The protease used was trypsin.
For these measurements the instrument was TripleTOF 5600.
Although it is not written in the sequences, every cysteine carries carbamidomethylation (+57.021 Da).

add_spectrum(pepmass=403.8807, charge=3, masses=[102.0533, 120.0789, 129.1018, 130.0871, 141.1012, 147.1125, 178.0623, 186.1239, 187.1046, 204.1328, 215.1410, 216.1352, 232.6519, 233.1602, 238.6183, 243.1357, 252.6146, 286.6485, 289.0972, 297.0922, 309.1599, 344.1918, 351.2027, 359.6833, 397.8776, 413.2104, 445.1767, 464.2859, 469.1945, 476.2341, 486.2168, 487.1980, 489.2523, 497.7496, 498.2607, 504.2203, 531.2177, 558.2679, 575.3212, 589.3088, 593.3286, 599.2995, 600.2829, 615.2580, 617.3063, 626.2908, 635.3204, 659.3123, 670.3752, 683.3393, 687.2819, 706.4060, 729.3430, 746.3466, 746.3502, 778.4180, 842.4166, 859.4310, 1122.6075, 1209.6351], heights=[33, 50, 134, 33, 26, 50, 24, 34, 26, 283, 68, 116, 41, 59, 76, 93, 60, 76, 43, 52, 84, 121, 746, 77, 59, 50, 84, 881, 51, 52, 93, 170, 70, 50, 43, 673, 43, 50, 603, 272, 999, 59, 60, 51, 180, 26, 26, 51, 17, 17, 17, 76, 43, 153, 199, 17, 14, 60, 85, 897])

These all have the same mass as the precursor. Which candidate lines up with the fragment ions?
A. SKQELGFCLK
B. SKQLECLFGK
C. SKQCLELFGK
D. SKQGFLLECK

C = SKQCLELFGK.

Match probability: 0.99
Ion assignments: imm E (102.05), imm F (120.08), y1-H2O (129.10), y1-NH3 (130.09), y1 (147.11), y2-H2O (186.12), y2-NH3 (187.10), y2 (204.13), b2 (216.14), int. LE (243.14), b4++ (252.61), int. QC (289.10), b5++ (309.16), b3 (344.19), y3 (351.20), precursor-H2O+++ (397.88), y4 (464.29), b4-H2O (486.22), b4-NH3 (487.20), y8++ (497.75), b4 (504.22), y5-H2O (575.32), a5 (589.31), y5 (593.33), b5-H2O (599.30), b5-NH3 (600.28), b5 (617.31), y6 (706.41), b6 (746.35), b7-NH3 (842.42), b7 (859.43), y9 (1122.61), precursor (1209.64)